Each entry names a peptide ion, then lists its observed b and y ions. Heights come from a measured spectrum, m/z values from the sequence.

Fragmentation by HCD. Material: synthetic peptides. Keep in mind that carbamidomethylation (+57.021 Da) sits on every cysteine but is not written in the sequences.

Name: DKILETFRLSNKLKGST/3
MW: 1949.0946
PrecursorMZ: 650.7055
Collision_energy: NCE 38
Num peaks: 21
120.066 128 y1
207.098 43 y2
244.129 999 b2
357.213 671 b3
392.214 799 y4
470.297 71 b4
505.298 128 y5
602.340 114 b10²⁺
625.864 57 y11²⁺
633.393 29 y6
676.388 171 y12²⁺
723.409 29 b12²⁺
740.910 243 y13²⁺
747.436 86 y7
779.951 57 b13²⁺
797.452 500 y14²⁺
834.468 29 y8
853.994 285 y15²⁺
947.552 29 y9
1103.653 14 y10
1203.673 157 b10

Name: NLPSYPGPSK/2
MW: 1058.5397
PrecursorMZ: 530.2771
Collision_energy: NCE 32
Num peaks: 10
147.113 20 y1
228.134 150 b2
325.187 20 b3
331.198 50 y3
388.219 40 y4
416.714 629 y8²⁺
485.272 659 y5
648.335 160 y6
735.367 170 y7
832.420 999 y8

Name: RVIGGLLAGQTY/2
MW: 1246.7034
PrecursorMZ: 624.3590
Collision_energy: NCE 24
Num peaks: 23
182.081 150 y1
256.177 50 b2
283.129 689 y2
355.240 50 b7²⁺
369.261 110 b3
390.758 120 b8²⁺
411.187 40 y3
419.269 90 b9²⁺
426.282 20 b4
468.209 80 y4
483.304 200 b5
533.822 999 b11²⁺
539.246 130 y5
596.388 190 b6
652.330 80 y6
709.472 460 b7
780.509 579 b8
822.436 10 y8
837.531 190 b9
879.457 50 y9
965.589 779 b10
992.541 20 y10
1066.637 110 b11

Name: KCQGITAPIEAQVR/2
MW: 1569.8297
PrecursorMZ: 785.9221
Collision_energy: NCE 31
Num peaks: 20
175.119 90 y1
289.133 190 b2
402.246 20 y3
417.191 70 b3
473.283 140 y4
474.213 20 b4
587.297 180 b5
602.326 60 y5
688.345 60 b6
715.410 10 y6
721.875 60 y13²⁺
759.382 160 b7
812.462 849 y7
883.500 390 y8
969.519 10 b9
984.547 999 y9
1097.631 130 y10
1154.653 480 y11
1282.711 350 y12
1442.742 150 y13

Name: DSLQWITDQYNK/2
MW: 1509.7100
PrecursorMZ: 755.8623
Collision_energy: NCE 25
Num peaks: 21
147.113 40 y1
203.066 70 b2
261.156 110 y2
316.150 170 b3
424.219 90 y3
441.222 20 y7²⁺
444.209 260 b4
534.261 20 y8²⁺
552.278 100 y4
598.291 100 y9²⁺
630.288 270 b5
654.833 60 y10²⁺
667.305 170 y5
698.349 20 y11²⁺
743.372 110 b6
768.352 679 y6
844.420 30 b7
881.436 679 y7
1067.516 999 y8
1195.574 200 y9
1250.569 20 b10

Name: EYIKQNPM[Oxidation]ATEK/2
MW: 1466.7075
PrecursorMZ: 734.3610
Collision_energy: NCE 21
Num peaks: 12
293.113 555 b2
377.203 222 y3
406.197 444 b3
531.766 666 y9²⁺
588.308 777 y10²⁺
662.351 333 b5
669.840 555 y11²⁺
692.328 666 y6
776.394 444 b6
806.371 666 y7
934.430 999 y8
1062.525 444 y9

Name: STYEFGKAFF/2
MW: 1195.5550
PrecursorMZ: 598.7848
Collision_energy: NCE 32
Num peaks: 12
166.086 869 y1
189.087 509 b2
313.155 280 y2
481.193 190 b4
512.287 230 y4
569.308 589 y5
628.261 90 b5
685.283 100 b6
716.377 999 y6
845.419 410 y7
884.415 450 b8
1008.483 300 y8

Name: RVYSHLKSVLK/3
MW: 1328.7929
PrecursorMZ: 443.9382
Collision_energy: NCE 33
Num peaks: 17
147.113 999 y1
260.197 247 y2
322.169 494 b5²⁺
344.242 51 y6²⁺
378.711 72 b6²⁺
412.771 51 y7²⁺
419.240 93 b3
442.759 330 b7²⁺
446.297 288 y4
486.275 546 b8²⁺
506.272 598 b4
535.809 360 b9²⁺
574.392 330 y5
592.351 247 b10²⁺
643.331 824 b5
687.476 165 y6
756.415 690 b6